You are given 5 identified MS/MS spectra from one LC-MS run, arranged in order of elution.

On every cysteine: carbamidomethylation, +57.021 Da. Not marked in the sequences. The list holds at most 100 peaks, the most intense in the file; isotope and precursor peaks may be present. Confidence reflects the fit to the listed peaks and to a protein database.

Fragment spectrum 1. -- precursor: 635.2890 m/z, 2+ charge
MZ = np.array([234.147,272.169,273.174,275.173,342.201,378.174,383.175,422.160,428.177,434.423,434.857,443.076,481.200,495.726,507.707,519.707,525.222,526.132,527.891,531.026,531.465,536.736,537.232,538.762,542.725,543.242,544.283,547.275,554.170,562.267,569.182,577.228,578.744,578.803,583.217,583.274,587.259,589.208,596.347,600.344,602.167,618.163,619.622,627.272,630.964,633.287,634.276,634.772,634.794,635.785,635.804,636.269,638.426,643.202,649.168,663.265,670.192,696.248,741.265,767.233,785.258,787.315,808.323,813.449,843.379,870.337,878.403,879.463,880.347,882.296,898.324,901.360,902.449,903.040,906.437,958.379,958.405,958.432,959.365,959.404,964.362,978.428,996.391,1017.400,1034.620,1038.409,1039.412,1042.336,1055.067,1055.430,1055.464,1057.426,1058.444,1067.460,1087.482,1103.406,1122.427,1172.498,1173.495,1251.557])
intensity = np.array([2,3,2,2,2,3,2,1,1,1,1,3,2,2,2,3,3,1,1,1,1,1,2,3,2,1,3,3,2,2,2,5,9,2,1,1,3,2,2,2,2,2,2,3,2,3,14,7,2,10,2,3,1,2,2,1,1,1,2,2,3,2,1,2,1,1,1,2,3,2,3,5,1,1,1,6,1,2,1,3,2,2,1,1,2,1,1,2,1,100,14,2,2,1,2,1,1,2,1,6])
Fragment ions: 272.169 = y2+; 544.283 = y5+; 787.315 = y6+; 901.360 = y7+; 958.379 = y8+; 1055.430 = y9+; 578.744 = y10++; 1038.409 = y9-NH3+; 519.707 = y9-NH3++
Assignment: ITPGNY[Phospho]GNTPR
Certainty: 99%

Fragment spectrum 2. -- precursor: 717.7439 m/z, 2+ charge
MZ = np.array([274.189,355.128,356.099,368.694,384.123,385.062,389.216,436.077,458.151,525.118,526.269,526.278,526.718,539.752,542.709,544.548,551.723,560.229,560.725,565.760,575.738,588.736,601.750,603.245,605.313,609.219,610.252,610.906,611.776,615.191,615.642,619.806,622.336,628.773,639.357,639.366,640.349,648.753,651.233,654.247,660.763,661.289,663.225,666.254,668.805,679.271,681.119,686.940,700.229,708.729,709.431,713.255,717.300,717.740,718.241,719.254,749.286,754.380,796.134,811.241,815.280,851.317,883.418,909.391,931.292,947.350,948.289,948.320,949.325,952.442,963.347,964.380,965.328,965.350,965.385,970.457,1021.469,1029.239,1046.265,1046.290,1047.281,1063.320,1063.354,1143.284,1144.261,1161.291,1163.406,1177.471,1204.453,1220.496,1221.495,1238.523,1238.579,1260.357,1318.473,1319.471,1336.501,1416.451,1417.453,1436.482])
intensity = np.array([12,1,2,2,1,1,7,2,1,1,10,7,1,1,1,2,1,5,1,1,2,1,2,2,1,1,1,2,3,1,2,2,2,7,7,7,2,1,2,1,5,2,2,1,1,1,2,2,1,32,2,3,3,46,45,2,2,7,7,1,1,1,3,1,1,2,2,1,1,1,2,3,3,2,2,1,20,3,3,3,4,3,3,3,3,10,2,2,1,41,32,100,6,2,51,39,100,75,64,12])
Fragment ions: 274.189 = y2+; 389.216 = y3+; 526.269 = y4+; 639.357 = y5+; 754.380 = y6+; 883.418 = y7+; 609.219 = y9++; 385.062 = b3+; 796.134 = b6+; 1046.265 = b8+; 1161.291 = b9+; 1260.357 = b10+; 622.336 = y5-NH3+; 368.694 = y6-H2O++; 952.442 = y8-H3PO4+; 560.229 = y9-H3PO4++; 588.736 = y10-H3PO4++; 811.241 = b7-H3PO4+; 948.289 = b8-H3PO4+; 1063.320 = b9-H3PO4+; 1143.284 = b9-H2O+; 708.729 = p-H2O++; 717.740 = p++; 718.241 = p++ isotope
Assignment: CGS[Phospho]S[Phospho]EDLHDVR
Certainty: 99%

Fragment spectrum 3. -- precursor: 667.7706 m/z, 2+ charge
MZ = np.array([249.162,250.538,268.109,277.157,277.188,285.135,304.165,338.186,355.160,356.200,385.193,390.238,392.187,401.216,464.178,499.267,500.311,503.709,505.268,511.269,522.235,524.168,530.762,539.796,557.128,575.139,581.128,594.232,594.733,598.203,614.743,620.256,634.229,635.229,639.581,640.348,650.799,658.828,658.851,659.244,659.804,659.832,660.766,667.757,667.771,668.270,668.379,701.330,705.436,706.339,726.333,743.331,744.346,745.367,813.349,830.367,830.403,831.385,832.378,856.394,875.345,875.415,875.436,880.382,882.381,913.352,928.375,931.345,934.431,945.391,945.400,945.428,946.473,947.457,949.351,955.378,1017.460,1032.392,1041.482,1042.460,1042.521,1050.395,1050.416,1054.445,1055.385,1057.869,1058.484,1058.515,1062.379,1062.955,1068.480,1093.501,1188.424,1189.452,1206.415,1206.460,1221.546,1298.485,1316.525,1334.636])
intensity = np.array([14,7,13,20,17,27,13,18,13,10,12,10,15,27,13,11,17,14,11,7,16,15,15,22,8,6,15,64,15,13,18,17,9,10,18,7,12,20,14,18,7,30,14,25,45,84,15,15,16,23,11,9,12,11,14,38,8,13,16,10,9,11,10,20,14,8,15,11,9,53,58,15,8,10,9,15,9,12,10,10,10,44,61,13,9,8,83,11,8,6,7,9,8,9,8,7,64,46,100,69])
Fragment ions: 949.351 = y7+; 1050.395 = y8+; 594.232 = y9++; 285.135 = b2+; 499.267 = b4+; 701.330 = b6+; 1188.424 = b9+; 931.345 = y7-H2O+; 1032.392 = y8-H2O+; 1055.385 = b8-H2O+; 659.244 = p-NH3++; 667.771 = p++; 594.733 = y9++ isotope
Assignment: FHTLDSY[Phospho]EDK
Certainty: 90%

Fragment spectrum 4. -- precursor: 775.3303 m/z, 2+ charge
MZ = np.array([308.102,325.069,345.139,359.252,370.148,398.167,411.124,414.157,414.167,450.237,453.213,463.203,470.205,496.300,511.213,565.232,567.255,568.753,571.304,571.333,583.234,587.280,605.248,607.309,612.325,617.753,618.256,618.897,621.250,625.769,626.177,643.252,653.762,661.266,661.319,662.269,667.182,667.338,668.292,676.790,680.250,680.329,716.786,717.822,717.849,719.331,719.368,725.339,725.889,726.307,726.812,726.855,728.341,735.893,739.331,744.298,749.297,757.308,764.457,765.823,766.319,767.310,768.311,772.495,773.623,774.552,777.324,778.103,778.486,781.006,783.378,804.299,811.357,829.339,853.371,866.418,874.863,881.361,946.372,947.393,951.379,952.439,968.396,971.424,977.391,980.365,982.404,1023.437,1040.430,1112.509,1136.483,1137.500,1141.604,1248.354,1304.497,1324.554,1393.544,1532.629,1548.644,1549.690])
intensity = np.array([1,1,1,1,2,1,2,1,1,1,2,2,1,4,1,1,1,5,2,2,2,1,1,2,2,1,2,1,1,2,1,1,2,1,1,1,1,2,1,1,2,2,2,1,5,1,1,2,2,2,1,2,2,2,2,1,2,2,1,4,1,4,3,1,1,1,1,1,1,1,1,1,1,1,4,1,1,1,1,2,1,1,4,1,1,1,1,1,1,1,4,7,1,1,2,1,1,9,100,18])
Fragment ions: 496.300 = y4+; 739.331 = y5+; 853.371 = y6+; 968.396 = y7+; 1136.483 = y9+; 568.753 = y9++; 625.769 = y10++; 414.157 = b4+; 511.213 = b5+; 1304.497 = b11+; 951.379 = y7-NH3+; 565.232 = b6-NH3+; 680.250 = b7-NH3+
Assignment: [Gln->pyro-Glu]-QSTNPADNY[Phospho]HLAR
Certainty: 90%

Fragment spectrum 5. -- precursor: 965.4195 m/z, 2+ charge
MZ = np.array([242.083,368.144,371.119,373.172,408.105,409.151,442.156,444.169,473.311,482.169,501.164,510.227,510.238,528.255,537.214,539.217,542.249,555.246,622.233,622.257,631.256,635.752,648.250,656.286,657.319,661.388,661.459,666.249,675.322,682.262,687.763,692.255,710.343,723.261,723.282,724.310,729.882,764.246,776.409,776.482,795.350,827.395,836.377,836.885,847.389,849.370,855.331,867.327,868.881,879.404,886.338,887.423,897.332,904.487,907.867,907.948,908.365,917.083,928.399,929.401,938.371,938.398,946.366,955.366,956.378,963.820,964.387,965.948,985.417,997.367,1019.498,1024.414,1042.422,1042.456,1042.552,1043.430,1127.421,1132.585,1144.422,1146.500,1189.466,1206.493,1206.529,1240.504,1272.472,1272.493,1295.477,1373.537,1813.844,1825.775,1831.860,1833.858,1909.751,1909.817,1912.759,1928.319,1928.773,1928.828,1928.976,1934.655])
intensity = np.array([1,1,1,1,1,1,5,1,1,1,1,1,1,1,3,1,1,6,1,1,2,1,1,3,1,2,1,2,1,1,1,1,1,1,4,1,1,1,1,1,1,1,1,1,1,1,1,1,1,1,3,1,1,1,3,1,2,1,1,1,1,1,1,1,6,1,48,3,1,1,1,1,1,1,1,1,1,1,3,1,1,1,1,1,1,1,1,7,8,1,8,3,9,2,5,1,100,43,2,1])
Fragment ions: 473.311 = y5+; 661.388 = y7+; 776.409 = y8+; 1019.498 = y11+; 1132.585 = y12+; 836.377 = y17++; 631.256 = b6+; 729.882 = y16-H3PO4++; 985.417 = b10-H3PO4+; 836.885 = y17++ isotope
Assignment: EEDGSLS[Phospho]LDGADSTGVVAK
Certainty: 85%

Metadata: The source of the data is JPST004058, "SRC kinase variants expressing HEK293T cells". The analysed material came from Homo sapiens. Sample conditions: strain: HEK293T; material: cell lysate; extract: TiO2 phosphopeptide enrichment. Digestion of the proteins employed trypsin.